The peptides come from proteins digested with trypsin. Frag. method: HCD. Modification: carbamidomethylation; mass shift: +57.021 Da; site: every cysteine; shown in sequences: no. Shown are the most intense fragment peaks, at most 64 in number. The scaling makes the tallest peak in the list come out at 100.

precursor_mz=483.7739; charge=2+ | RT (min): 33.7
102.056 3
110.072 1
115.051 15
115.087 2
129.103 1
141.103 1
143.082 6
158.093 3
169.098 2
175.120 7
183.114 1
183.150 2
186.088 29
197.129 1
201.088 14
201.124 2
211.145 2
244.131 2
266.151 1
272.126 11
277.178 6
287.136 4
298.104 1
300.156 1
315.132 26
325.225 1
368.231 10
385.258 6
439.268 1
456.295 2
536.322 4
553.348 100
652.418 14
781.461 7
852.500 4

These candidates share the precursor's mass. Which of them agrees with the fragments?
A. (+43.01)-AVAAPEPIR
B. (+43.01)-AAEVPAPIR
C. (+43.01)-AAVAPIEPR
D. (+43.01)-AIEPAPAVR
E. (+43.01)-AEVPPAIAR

Chosen: B ((+43.01)-AAEVPAPIR). The b and y ion matches total 4 for A, 11 for B, 5 for C, 3 for D and 3 for E.

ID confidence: 99%
Ions assigned:
* 553.348 = y5
* 186.088 = b2
* 315.132 = b3
* 115.051 = b1
* 201.088 = int AE
* 652.418 = y6
* 368.231 = y3-NH3
* 175.120 = y1
* 781.461 = y7
* 385.258 = y3
* 277.178 = y5(2+)
* 852.500 = y8
* 536.322 = y5-NH3
* 287.136 = a3
* 158.093 = a2
* 102.056 = imm. E
* 211.145 = int PI
* 169.098 = int PA
* 183.150 = int PI-CO
* 456.295 = y4
* 197.129 = int VP
* 300.156 = int AEV
* 439.268 = y4-NH3
* 266.151 = int PAP
* 141.103 = int PA-CO